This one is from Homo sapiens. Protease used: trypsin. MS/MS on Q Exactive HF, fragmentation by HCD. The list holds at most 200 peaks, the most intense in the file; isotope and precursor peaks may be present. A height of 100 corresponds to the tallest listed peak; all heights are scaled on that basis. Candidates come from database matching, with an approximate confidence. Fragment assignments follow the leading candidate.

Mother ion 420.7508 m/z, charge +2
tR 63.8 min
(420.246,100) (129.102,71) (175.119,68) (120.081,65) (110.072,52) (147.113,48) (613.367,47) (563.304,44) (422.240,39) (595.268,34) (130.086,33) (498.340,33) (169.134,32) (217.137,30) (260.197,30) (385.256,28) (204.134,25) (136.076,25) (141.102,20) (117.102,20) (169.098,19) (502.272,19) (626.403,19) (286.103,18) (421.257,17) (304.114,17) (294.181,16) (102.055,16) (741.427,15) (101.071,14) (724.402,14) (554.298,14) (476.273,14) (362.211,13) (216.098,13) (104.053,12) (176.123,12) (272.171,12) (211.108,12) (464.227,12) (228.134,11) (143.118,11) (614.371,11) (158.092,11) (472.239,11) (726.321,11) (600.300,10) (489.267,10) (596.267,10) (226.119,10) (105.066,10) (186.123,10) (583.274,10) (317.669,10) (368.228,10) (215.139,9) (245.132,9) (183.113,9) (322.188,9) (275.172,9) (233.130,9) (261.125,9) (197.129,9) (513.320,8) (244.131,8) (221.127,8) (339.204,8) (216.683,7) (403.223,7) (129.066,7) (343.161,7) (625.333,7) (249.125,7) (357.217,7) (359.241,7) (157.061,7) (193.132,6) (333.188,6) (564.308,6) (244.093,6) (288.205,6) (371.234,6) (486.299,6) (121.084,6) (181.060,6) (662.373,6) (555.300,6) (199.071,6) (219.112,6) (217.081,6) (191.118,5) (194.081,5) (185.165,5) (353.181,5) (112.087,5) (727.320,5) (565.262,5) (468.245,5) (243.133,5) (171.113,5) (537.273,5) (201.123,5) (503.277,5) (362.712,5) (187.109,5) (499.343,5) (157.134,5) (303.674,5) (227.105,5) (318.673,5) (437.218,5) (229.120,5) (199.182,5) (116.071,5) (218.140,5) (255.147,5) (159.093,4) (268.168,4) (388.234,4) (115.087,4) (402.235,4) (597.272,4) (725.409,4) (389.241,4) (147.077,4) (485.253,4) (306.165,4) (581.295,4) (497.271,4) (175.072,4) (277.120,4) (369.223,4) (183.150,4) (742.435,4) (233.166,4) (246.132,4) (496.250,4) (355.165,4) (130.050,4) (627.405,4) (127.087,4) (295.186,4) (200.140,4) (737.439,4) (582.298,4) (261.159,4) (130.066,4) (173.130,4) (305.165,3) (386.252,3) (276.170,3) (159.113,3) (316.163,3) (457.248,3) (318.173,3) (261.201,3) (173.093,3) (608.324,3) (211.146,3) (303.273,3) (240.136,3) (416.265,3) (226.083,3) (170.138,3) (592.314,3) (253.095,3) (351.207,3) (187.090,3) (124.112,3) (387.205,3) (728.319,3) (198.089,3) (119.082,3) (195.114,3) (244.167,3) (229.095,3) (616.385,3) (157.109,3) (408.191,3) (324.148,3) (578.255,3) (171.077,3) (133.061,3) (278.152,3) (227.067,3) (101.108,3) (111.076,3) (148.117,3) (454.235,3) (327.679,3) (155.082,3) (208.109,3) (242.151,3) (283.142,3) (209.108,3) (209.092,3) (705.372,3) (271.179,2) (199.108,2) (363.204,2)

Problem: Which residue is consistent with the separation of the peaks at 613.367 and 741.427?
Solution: The distance between the peaks is 128.060, which fits the residue mass of glutamine (Q), 128.059.

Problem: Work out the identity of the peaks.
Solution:
m/z 175.119: y1+
m/z 288.205: y2+
m/z 385.256: y3+
m/z 498.340: y4+
m/z 613.367: y5+
m/z 741.427: y6+
m/z 228.134: b2+
m/z 343.161: b3+
m/z 157.109: y1-H2O+
m/z 158.092: y1-NH3+
m/z 271.179: y2-NH3+
m/z 368.228: y3-NH3+
m/z 724.402: y6-NH3+
m/z 362.211: y6-H2O++
m/z 211.108: b2-NH3+
m/z 200.140: a2+
m/z 101.071: imm(Q)
m/z 112.087: imm(R-NH3)
m/z 176.123: y1+ isotope
m/z 362.712: y6-H2O++ isotope
m/z 499.343: y4+ isotope
m/z 614.371: y5+ isotope
m/z 725.409: y6-NH3+ isotope
m/z 742.435: y6+ isotope

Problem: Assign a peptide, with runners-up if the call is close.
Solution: VQDLPLR
Match confidence: 0.99
Probably mixed in: DKLDQVSSEIK [z=3] - y1+ 147.113, b2+ 244.131, y2+ 260.197, y3+ 389.241, b4+ 472.239, y4+ 476.273, y5+ 563.304, b5+ 600.300, y6+ 662.373